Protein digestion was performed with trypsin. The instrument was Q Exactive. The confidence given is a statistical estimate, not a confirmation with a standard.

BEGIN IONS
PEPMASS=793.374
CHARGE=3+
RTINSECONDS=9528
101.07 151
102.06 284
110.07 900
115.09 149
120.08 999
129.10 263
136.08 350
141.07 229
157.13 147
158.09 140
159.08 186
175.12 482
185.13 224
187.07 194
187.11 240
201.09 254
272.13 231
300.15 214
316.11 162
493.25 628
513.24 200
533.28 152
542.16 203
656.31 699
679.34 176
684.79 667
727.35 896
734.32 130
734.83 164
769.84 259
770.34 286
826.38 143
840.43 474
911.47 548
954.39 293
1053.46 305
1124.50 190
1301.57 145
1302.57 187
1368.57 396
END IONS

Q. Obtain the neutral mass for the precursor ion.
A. Result 2377.100 Da; calc: (m/z − 1.00728) × 3.

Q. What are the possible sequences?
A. ADILHEC[Carbamidomethyl]DVAEDVAIAYGFNR
Confidence: secure, 99%

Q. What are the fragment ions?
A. y1+ +R at 175.12; y4+ +GFN at 493.25; y5+ +Y at 656.31; y6+ +A at 727.35; y7+ +I at 840.43; y8+ +A at 911.47; b2+ +AD at 187.07; b3+ +I at 300.15; b6+ +LHE at 679.34; b8+ +C[Carbamidomethyl]D at 954.39; b9+ +V at 1053.46; b10+ +A at 1124.50; b12+ +ED at 1368.57; b12++ at 684.79; b13++ +V at 734.32; b14++ +A at 769.84; b15++ +I at 826.38; y1-NH3+ at 158.09; y2-NH3+ at 272.13; a2+ at 159.08; int. AI-CO at 157.13; int. AI at 185.13; int. AE at 201.09; int. AED at 316.11; int. HEC[Carbamidomethyl]D at 542.16; Imm-E at 102.06; Imm-H at 110.07; Imm-F at 120.08; Imm-Y at 136.08; b13++ 13C at 734.83; b14++ 13C at 770.34

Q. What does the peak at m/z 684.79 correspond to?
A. The ion observed at m/z 684.79 is b12++. It represents the first 12 residues (ADILHECDVAED), charge 2+.

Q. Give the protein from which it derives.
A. Phenylalanine--tRNA ligase beta subunit (bma-fars-3, A0A0I9R2Y5), residues 368 to 388.